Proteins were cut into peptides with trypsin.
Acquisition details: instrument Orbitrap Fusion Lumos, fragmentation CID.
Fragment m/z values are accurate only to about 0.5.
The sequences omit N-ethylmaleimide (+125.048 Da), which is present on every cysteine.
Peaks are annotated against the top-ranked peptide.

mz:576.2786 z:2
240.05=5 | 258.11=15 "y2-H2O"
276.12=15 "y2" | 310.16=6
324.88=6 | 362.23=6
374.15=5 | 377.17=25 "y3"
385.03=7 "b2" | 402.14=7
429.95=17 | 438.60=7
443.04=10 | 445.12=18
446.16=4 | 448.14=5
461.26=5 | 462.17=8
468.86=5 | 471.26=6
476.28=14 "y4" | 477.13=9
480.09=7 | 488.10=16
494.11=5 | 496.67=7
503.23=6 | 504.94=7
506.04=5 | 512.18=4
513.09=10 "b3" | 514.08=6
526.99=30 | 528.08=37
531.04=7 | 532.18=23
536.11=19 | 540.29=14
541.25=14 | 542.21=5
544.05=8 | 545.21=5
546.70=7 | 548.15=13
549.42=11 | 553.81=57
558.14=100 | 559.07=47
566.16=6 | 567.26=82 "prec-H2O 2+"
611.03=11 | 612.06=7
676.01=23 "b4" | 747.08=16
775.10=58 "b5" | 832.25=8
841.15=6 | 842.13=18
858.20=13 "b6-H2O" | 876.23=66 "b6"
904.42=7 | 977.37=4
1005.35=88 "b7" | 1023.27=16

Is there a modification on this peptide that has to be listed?
No.

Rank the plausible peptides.
RCQYVTEK - 0.98

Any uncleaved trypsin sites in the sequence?
Cleavage did not occur after R1; the total is 1.